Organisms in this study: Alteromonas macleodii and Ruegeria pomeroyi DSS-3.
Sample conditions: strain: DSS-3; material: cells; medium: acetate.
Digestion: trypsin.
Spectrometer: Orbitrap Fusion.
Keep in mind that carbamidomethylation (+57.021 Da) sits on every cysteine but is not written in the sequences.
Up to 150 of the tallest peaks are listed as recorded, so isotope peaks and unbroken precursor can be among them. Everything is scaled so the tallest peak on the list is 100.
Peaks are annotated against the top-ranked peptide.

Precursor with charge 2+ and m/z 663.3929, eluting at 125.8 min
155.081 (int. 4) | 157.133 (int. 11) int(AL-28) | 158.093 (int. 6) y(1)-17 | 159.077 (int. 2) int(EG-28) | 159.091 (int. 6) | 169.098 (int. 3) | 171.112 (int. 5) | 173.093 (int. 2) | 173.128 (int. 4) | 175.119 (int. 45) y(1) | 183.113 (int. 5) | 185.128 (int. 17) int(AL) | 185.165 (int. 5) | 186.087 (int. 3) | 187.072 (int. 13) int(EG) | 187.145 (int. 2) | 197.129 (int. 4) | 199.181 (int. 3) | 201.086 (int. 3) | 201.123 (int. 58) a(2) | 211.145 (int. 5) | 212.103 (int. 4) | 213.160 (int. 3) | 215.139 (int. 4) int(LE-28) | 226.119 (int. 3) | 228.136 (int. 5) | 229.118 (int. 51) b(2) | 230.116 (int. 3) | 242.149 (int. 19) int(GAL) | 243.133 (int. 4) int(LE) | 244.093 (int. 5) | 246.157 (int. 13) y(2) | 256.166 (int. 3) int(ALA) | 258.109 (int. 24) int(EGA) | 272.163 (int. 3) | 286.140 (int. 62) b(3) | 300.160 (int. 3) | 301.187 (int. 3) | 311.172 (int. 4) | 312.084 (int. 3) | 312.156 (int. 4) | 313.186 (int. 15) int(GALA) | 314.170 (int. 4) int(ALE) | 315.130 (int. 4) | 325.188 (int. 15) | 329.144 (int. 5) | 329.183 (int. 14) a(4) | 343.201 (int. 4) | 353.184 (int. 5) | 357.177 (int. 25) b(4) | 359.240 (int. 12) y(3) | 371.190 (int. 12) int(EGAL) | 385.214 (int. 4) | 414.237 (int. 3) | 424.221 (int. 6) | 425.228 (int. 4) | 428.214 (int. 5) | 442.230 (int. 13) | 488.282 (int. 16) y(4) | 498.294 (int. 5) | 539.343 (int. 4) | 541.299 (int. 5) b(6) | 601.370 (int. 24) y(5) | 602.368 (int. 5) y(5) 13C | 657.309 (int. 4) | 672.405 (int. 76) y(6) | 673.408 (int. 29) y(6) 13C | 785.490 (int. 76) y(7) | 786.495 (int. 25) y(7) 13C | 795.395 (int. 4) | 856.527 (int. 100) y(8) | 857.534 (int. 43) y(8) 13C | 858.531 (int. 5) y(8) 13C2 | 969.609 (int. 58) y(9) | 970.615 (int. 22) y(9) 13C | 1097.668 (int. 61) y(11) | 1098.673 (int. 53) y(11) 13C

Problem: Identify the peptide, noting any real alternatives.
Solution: VEGALAIALEIAR
Estimated confidence: firm